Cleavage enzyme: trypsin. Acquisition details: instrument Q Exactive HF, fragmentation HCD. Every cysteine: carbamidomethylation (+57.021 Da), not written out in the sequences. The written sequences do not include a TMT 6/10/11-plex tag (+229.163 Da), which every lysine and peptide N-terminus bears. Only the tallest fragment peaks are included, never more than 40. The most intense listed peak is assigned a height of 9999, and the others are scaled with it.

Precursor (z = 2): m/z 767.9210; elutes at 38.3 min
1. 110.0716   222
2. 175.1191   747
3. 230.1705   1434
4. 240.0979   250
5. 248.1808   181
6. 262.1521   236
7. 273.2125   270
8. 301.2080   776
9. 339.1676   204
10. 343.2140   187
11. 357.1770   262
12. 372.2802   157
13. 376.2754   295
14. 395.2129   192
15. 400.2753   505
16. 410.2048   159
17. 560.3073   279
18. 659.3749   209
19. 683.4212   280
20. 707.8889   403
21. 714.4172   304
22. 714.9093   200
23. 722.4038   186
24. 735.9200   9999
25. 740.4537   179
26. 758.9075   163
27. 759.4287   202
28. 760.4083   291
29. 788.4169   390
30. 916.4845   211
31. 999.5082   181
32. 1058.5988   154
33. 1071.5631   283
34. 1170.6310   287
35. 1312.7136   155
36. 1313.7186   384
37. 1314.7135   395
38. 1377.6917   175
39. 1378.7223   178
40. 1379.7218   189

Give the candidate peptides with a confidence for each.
{"AVCVEAGM[Oxidation]IALR": 0.99}

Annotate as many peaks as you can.
y1 (175.1191), b1 (301.2080), b2 (400.2753), b3 (560.3073), b4 (659.3749), b5 (788.4169), b7 (916.4845), y7-CH4SO (683.4212), y10-CH4SO (1071.5631), y11-CH4SO (1170.6310), b8-CH4SO (999.5082), a1 (273.2125), a2 (372.2802), precursor-CH4SO 2+ (735.9200), precursor-H2O 2+ (758.9075), cleaved tag (230.1705)

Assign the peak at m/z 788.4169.
The m/z 788.4169 peak is b5, meaning the first 5 residues (AVCVE), charge 1+.

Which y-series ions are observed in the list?
y1.

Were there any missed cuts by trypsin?
No.